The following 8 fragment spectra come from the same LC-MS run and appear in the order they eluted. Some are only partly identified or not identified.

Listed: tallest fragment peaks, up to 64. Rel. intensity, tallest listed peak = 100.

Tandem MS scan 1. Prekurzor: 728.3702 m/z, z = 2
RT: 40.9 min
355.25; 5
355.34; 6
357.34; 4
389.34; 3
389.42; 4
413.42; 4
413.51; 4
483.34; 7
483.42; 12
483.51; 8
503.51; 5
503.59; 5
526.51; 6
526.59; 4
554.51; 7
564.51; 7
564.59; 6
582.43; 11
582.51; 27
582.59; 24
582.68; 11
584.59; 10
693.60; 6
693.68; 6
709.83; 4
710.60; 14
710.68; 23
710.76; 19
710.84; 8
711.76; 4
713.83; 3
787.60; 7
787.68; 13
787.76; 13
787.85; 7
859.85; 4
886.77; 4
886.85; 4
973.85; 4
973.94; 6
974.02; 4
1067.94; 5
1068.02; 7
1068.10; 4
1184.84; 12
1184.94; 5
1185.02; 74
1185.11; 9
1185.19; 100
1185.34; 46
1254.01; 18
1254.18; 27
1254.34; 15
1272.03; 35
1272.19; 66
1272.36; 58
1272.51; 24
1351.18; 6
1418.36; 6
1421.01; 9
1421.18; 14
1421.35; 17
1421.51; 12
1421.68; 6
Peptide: IASPNSVNFHNQK, probability 45%
Identified fragments:
355.25; 5 [?]
355.34; 6 [?]
357.34; 4 [?]
389.34; 3 [?]
389.42; 4 [y3+]
413.42; 4 [?]
413.51; 4 [?]
483.34; 7 [?]
483.42; 12 [b5+]
483.51; 8 [?]
503.51; 5 [?]
503.59; 5 [?]
526.51; 6 [y4+]
526.59; 4 [?]
554.51; 7 [?]
564.51; 7 [?]
564.59; 6 [?]
582.43; 11 [?]
582.51; 27 [?]
582.59; 24 [?]
582.68; 11 [?]
584.59; 10 [?]
693.60; 6 [?]
693.68; 6 [?]
709.83; 4 [?]
710.60; 14 [?]
710.68; 23 [?]
710.76; 19 [?]
710.84; 8 [?]
711.76; 4 [?]
713.83; 3 [?]
787.60; 7 [?]
787.68; 13 [?]
787.76; 13 [y6+]
787.85; 7 [?]
859.85; 4 [?]
886.77; 4 [y7+]
886.85; 4 [?]
973.85; 4 [?]
973.94; 6 [y8+]
974.02; 4 [?]
1067.94; 5 [b10+]
1068.02; 7 [?]
1068.10; 4 [?]
1184.84; 12 [?]
1184.94; 5 [?]
1185.02; 74 [y10+]
1185.11; 9 [?]
1185.19; 100 [?]
1185.34; 46 [?]
1254.01; 18 [y11-H2O+]
1254.18; 27 [?]
1254.34; 15 [?]
1272.03; 35 [y11+]
1272.19; 66 [?]
1272.36; 58 [?]
1272.51; 24 [?]
1351.18; 6 [?]
1418.36; 6 [?]
1421.01; 9 [?]
1421.18; 14 [?]
1421.35; 17 [?]
1421.51; 12 [?]
1421.68; 6 [?]

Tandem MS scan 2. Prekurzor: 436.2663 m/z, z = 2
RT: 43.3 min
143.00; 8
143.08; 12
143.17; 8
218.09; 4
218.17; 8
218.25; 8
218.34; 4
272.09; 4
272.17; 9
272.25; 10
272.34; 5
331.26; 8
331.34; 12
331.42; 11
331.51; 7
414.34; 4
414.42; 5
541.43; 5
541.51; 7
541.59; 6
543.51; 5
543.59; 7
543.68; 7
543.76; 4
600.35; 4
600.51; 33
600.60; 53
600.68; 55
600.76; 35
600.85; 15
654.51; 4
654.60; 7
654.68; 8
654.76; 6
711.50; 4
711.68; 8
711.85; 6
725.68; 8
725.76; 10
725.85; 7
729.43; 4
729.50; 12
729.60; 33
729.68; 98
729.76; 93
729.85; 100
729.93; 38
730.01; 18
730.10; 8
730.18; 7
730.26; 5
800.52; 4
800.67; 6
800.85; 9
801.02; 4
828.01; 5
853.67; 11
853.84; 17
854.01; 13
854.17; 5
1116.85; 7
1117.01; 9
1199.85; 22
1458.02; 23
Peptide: AAEGIVLAK, probability 85%
Identified fragments:
143.00; 8 [?]
143.08; 12 [b2+]
143.17; 8 [?]
218.09; 4 [?]
218.17; 8 [y2+]
218.25; 8 [?]
218.34; 4 [?]
272.09; 4 [?]
272.17; 9 [?]
272.25; 10 [b3+]
272.34; 5 [?]
331.26; 8 [?]
331.34; 12 [y3+]
331.42; 11 [?]
331.51; 7 [?]
414.34; 4 [?]
414.42; 5 [a5+]
541.43; 5 [?]
541.51; 7 [b6+]
541.59; 6 [?]
543.51; 5 [?]
543.59; 7 [y5+]
543.68; 7 [?]
543.76; 4 [?]
600.35; 4 [?]
600.51; 33 [?]
600.60; 53 [?]
600.68; 55 [y6+]
600.76; 35 [?]
600.85; 15 [?]
654.51; 4 [?]
654.60; 7 [?]
654.68; 8 [b7+]
654.76; 6 [?]
711.50; 4 [?]
711.68; 8 [y7-H2O+]
711.85; 6 [?]
725.68; 8 [?]
725.76; 10 [b8+]
725.85; 7 [?]
729.43; 4 [?]
729.50; 12 [?]
729.60; 33 [?]
729.68; 98 [?]
729.76; 93 [?]
729.85; 100 [y7+]
729.93; 38 [?]
730.01; 18 [?]
730.10; 8 [?]
730.18; 7 [?]
730.26; 5 [?]
800.52; 4 [?]
800.67; 6 [?]
800.85; 9 [y8+]
801.02; 4 [?]
828.01; 5 [?]
853.67; 11 [?]
853.84; 17 [?]
854.01; 13 [?]
854.17; 5 [?]
1116.85; 7 [?]
1117.01; 9 [?]
1199.85; 22 [?]
1458.02; 23 [?]

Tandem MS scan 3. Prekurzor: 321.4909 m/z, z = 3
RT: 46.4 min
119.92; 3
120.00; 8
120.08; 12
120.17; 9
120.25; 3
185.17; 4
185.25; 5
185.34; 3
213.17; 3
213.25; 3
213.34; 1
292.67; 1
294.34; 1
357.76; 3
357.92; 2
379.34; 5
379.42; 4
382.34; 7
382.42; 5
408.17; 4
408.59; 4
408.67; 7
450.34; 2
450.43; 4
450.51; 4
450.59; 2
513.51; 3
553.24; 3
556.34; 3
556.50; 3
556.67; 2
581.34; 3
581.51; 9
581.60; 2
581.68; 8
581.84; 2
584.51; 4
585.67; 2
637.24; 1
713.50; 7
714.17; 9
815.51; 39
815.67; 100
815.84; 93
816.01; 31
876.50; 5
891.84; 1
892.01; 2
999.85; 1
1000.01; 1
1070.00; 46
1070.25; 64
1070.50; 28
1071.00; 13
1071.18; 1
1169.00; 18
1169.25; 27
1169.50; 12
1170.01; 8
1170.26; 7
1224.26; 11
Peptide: FPHMAMTK, probability 50%
Identified fragments:
119.92; 3 [?]
120.00; 8 [?]
120.08; 12 [?]
120.17; 9 [Imm-F]
120.25; 3 [?]
185.17; 4 [?]
185.25; 5 [?]
185.34; 3 [?]
213.17; 3 [?]
213.25; 3 [?]
213.34; 1 [?]
292.67; 1 [?]
294.34; 1 [?]
357.76; 3 [?]
357.92; 2 [?]
379.34; 5 [y3+]
379.42; 4 [?]
382.34; 7 [b3+]
382.42; 5 [?]
408.17; 4 [?]
408.59; 4 [y7++]
408.67; 7 [?]
450.34; 2 [?]
450.43; 4 [?]
450.51; 4 [y4+]
450.59; 2 [?]
513.51; 3 [b4+]
553.24; 3 [?]
556.34; 3 [?]
556.50; 3 [?]
556.67; 2 [?]
581.34; 3 [?]
581.51; 9 [y5+]
581.60; 2 [?]
581.68; 8 [?]
581.84; 2 [?]
584.51; 4 [b5+]
585.67; 2 [b5+ isotope]
637.24; 1 [?]
713.50; 7 [?]
714.17; 9 [?]
815.51; 39 [?]
815.67; 100 [y7+]
815.84; 93 [?]
816.01; 31 [?]
876.50; 5 [?]
891.84; 1 [?]
892.01; 2 [?]
999.85; 1 [?]
1000.01; 1 [?]
1070.00; 46 [?]
1070.25; 64 [?]
1070.50; 28 [?]
1071.00; 13 [?]
1071.18; 1 [?]
1169.00; 18 [?]
1169.25; 27 [?]
1169.50; 12 [?]
1170.01; 8 [?]
1170.26; 7 [?]
1224.26; 11 [?]

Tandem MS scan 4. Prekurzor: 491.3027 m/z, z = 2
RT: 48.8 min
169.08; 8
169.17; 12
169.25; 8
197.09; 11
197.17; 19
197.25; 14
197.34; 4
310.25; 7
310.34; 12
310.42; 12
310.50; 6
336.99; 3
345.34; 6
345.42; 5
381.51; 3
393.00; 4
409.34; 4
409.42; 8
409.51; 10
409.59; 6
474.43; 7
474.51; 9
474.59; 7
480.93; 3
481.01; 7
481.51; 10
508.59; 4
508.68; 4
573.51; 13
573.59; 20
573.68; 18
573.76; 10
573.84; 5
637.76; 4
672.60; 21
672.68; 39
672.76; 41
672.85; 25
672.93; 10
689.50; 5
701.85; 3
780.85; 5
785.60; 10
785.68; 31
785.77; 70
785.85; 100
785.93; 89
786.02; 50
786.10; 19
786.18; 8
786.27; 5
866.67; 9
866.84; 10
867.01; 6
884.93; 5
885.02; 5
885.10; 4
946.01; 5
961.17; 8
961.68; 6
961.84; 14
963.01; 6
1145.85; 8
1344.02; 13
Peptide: PVIVVEPTK, probability 80%
Identified fragments:
169.08; 8 [?]
169.17; 12 [a2+]
169.25; 8 [?]
197.09; 11 [?]
197.17; 19 [b2+]
197.25; 14 [?]
197.34; 4 [?]
310.25; 7 [?]
310.34; 12 [b3+]
310.42; 12 [?]
310.50; 6 [?]
336.99; 3 [y6++]
345.34; 6 [y3+]
345.42; 5 [?]
381.51; 3 [a4+]
393.00; 4 [?]
409.34; 4 [?]
409.42; 8 [?]
409.51; 10 [b4+]
409.59; 6 [?]
474.43; 7 [?]
474.51; 9 [y4+]
474.59; 7 [?]
480.93; 3 [?]
481.01; 7 [?]
481.51; 10 [?]
508.59; 4 [b5+]
508.68; 4 [?]
573.51; 13 [?]
573.59; 20 [y5+]
573.68; 18 [?]
573.76; 10 [?]
573.84; 5 [?]
637.76; 4 [b6+]
672.60; 21 [?]
672.68; 39 [?]
672.76; 41 [y6+]
672.85; 25 [?]
672.93; 10 [?]
689.50; 5 [?]
701.85; 3 [?]
780.85; 5 [?]
785.60; 10 [?]
785.68; 31 [?]
785.77; 70 [?]
785.85; 100 [y7+]
785.93; 89 [?]
786.02; 50 [?]
786.10; 19 [?]
786.18; 8 [?]
786.27; 5 [?]
866.67; 9 [?]
866.84; 10 [y8-H2O+]
867.01; 6 [?]
884.93; 5 [y8+]
885.02; 5 [?]
885.10; 4 [?]
946.01; 5 [?]
961.17; 8 [?]
961.68; 6 [?]
961.84; 14 [?]
963.01; 6 [?]
1145.85; 8 [?]
1344.02; 13 [?]

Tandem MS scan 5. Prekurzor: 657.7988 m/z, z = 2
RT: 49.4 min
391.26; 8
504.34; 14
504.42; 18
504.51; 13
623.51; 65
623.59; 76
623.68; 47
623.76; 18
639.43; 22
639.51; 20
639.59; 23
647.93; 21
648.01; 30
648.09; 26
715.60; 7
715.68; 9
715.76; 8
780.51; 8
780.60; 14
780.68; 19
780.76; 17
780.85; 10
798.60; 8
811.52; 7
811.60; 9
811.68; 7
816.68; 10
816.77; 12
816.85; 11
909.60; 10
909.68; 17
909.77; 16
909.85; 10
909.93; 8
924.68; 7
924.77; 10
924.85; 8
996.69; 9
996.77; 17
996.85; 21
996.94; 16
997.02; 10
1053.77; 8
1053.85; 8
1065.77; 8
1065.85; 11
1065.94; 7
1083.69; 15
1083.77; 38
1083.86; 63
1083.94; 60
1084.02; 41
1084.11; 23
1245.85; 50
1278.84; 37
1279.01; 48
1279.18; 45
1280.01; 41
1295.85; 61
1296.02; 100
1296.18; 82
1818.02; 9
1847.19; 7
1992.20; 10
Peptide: C[Carbamidomethyl]ASSELYLEDK, probability 80%
Identified fragments:
391.26; 8 [?]
504.34; 14 [?]
504.42; 18 [y4+]
504.51; 13 [?]
623.51; 65 [?]
623.59; 76 [?]
623.68; 47 [?]
623.76; 18 [?]
639.43; 22 [?]
639.51; 20 [?]
639.59; 23 [?]
647.93; 21 [?]
648.01; 30 [?]
648.09; 26 [?]
715.60; 7 [?]
715.68; 9 [?]
715.76; 8 [?]
780.51; 8 [?]
780.60; 14 [?]
780.68; 19 [y6+]
780.76; 17 [?]
780.85; 10 [?]
798.60; 8 [?]
811.52; 7 [?]
811.60; 9 [b7+]
811.68; 7 [?]
816.68; 10 [?]
816.77; 12 [?]
816.85; 11 [?]
909.60; 10 [?]
909.68; 17 [y7+]
909.77; 16 [?]
909.85; 10 [?]
909.93; 8 [?]
924.68; 7 [?]
924.77; 10 [b8+]
924.85; 8 [?]
996.69; 9 [?]
996.77; 17 [?]
996.85; 21 [y8+]
996.94; 16 [?]
997.02; 10 [?]
1053.77; 8 [b9+]
1053.85; 8 [?]
1065.77; 8 [?]
1065.85; 11 [y9-H2O+]
1065.94; 7 [?]
1083.69; 15 [?]
1083.77; 38 [?]
1083.86; 63 [y9+]
1083.94; 60 [?]
1084.02; 41 [?]
1084.11; 23 [?]
1245.85; 50 [?]
1278.84; 37 [?]
1279.01; 48 [?]
1279.18; 45 [?]
1280.01; 41 [?]
1295.85; 61 [?]
1296.02; 100 [?]
1296.18; 82 [?]
1818.02; 9 [?]
1847.19; 7 [?]
1992.20; 10 [?]

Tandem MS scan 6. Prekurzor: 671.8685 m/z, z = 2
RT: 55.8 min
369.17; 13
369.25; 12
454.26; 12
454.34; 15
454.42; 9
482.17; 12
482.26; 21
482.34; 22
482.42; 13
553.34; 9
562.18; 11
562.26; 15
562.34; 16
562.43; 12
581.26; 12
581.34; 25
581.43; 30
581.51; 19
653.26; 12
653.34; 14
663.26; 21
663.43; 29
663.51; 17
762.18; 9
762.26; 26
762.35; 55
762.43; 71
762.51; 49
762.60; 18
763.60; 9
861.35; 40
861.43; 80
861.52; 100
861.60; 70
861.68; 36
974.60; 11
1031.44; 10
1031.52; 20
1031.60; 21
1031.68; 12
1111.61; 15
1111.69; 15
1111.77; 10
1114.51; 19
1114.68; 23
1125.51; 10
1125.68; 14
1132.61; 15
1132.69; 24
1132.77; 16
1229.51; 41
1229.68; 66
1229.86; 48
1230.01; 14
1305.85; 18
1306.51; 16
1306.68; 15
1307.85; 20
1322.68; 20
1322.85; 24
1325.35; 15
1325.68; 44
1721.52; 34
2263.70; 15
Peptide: LPTGIVVTSQDGR, probability 99%
Identified fragments:
369.17; 13 [b4+]
369.25; 12 [?]
454.26; 12 [?]
454.34; 15 [a5+]
454.42; 9 [?]
482.17; 12 [?]
482.26; 21 [?]
482.34; 22 [b5+]
482.42; 13 [?]
553.34; 9 [?]
562.18; 11 [?]
562.26; 15 [?]
562.34; 16 [y5+]
562.43; 12 [?]
581.26; 12 [?]
581.34; 25 [?]
581.43; 30 [b6+]
581.51; 19 [?]
653.26; 12 [?]
653.34; 14 [?]
663.26; 21 [?]
663.43; 29 [?]
663.51; 17 [?]
762.18; 9 [?]
762.26; 26 [?]
762.35; 55 [?]
762.43; 71 [y7+]
762.51; 49 [?]
762.60; 18 [?]
763.60; 9 [?]
861.35; 40 [?]
861.43; 80 [?]
861.52; 100 [y8+]
861.60; 70 [?]
861.68; 36 [?]
974.60; 11 [y9+]
1031.44; 10 [?]
1031.52; 20 [?]
1031.60; 21 [y10+]
1031.68; 12 [?]
1111.61; 15 [?]
1111.69; 15 [b11+]
1111.77; 10 [?]
1114.51; 19 [?]
1114.68; 23 [y11-H2O+]
1125.51; 10 [?]
1125.68; 14 [?]
1132.61; 15 [?]
1132.69; 24 [y11+]
1132.77; 16 [?]
1229.51; 41 [?]
1229.68; 66 [y12+]
1229.86; 48 [?]
1230.01; 14 [?]
1305.85; 18 [?]
1306.51; 16 [?]
1306.68; 15 [?]
1307.85; 20 [?]
1322.68; 20 [?]
1322.85; 24 [?]
1325.35; 15 [?]
1325.68; 44 [?]
1721.52; 34 [?]
2263.70; 15 [?]

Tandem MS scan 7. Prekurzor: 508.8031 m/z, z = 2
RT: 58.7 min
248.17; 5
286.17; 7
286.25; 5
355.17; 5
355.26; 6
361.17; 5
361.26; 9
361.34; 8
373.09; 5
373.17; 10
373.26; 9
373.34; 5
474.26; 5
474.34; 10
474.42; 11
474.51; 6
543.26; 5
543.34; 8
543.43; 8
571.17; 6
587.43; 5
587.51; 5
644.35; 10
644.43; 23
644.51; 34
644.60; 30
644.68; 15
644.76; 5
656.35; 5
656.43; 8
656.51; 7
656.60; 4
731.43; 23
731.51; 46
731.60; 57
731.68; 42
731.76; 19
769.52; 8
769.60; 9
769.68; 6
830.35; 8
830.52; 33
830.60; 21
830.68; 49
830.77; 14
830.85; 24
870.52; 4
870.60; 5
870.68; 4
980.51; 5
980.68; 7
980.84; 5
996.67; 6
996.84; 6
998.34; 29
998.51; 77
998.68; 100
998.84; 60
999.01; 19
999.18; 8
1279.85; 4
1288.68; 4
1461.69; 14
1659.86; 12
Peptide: ADVSGIILTK, probability 90%
Identified fragments:
248.17; 5 [y2+]
286.17; 7 [b3+]
286.25; 5 [?]
355.17; 5 [?]
355.26; 6 [b4-H2O+]
361.17; 5 [?]
361.26; 9 [y3+]
361.34; 8 [?]
373.09; 5 [?]
373.17; 10 [b4+]
373.26; 9 [?]
373.34; 5 [?]
474.26; 5 [?]
474.34; 10 [?]
474.42; 11 [y4+]
474.51; 6 [?]
543.26; 5 [?]
543.34; 8 [b6+]
543.43; 8 [?]
571.17; 6 [?]
587.43; 5 [?]
587.51; 5 [y5+]
644.35; 10 [?]
644.43; 23 [?]
644.51; 34 [y6+]
644.60; 30 [?]
644.68; 15 [?]
644.76; 5 [?]
656.35; 5 [?]
656.43; 8 [b7+]
656.51; 7 [?]
656.60; 4 [?]
731.43; 23 [?]
731.51; 46 [?]
731.60; 57 [y7+]
731.68; 42 [?]
731.76; 19 [?]
769.52; 8 [?]
769.60; 9 [b8+]
769.68; 6 [?]
830.35; 8 [?]
830.52; 33 [?]
830.60; 21 [?]
830.68; 49 [y8+]
830.77; 14 [?]
830.85; 24 [?]
870.52; 4 [?]
870.60; 5 [b9+]
870.68; 4 [?]
980.51; 5 [?]
980.68; 7 [?]
980.84; 5 [?]
996.67; 6 [?]
996.84; 6 [?]
998.34; 29 [?]
998.51; 77 [?]
998.68; 100 [?]
998.84; 60 [?]
999.01; 19 [?]
999.18; 8 [?]
1279.85; 4 [?]
1288.68; 4 [?]
1461.69; 14 [?]
1659.86; 12 [?]

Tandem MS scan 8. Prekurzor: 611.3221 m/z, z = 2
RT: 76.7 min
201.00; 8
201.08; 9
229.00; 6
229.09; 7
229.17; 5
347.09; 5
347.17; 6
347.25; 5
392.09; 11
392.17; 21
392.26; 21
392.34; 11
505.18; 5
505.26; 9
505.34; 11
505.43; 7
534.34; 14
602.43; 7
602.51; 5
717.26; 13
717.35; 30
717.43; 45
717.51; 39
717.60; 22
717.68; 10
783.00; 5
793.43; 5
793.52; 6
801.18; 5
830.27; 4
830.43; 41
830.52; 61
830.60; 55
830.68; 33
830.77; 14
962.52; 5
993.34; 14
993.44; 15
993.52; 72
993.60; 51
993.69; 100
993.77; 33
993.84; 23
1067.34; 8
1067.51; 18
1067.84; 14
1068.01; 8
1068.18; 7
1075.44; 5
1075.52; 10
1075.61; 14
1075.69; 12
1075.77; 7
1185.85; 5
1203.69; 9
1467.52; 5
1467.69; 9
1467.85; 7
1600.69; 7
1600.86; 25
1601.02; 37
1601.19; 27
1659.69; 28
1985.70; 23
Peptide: DLYLDDNLIK, probability 90%
Identified fragments:
201.00; 8 [?]
201.08; 9 [a2+]
229.00; 6 [?]
229.09; 7 [b2+]
229.17; 5 [?]
347.09; 5 [?]
347.17; 6 [?]
347.25; 5 [?]
392.09; 11 [?]
392.17; 21 [?]
392.26; 21 [b3+]
392.34; 11 [?]
505.18; 5 [?]
505.26; 9 [?]
505.34; 11 [b4+]
505.43; 7 [?]
534.34; 14 [?]
602.43; 7 [?]
602.51; 5 [?]
717.26; 13 [?]
717.35; 30 [?]
717.43; 45 [y6+]
717.51; 39 [?]
717.60; 22 [?]
717.68; 10 [?]
783.00; 5 [?]
793.43; 5 [?]
793.52; 6 [?]
801.18; 5 [?]
830.27; 4 [?]
830.43; 41 [?]
830.52; 61 [y7+]
830.60; 55 [?]
830.68; 33 [?]
830.77; 14 [?]
962.52; 5 [b8+]
993.34; 14 [?]
993.44; 15 [?]
993.52; 72 [?]
993.60; 51 [?]
993.69; 100 [y8+]
993.77; 33 [?]
993.84; 23 [?]
1067.34; 8 [?]
1067.51; 18 [?]
1067.84; 14 [?]
1068.01; 8 [?]
1068.18; 7 [?]
1075.44; 5 [?]
1075.52; 10 [?]
1075.61; 14 [b9+]
1075.69; 12 [?]
1075.77; 7 [?]
1185.85; 5 [?]
1203.69; 9 [?]
1467.52; 5 [?]
1467.69; 9 [?]
1467.85; 7 [?]
1600.69; 7 [?]
1600.86; 25 [?]
1601.02; 37 [?]
1601.19; 27 [?]
1659.69; 28 [?]
1985.70; 23 [?]

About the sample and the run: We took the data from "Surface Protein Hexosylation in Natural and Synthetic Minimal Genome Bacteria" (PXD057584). Species in the dataset: Mycoplasmoides genitalium G37 and Mycoplasma mycoides subsp. capri str. GM12. The study tests whether the surface protein hexosylation system, which uses hexoses cleaved from exogenous oligosaccharides, is conserved in minimal-genome mycoplasmas, including the synthetic minimal bacterium JCVI-Syn3A. Membrane-enriched proteins were digested and analysed by LC-MS/MS to find hexosylated peptides and sites. Stationary-phase cells grown in SP4 with maltose, PBS-washed, osmotically lysed, membranes pelleted at 36,000 x g; Rapigest, reduction/alkylation, trypsin/Lys-C digest, C18 cleanup; nanoLC C18 on Orbitrap Velos Pro, top-18 CID DDA. Digestion: trypsin. Instrument of acquisition: LTQ Orbitrap Velos Pro. The fragment scans are low resolution (about ±0.5 m/z).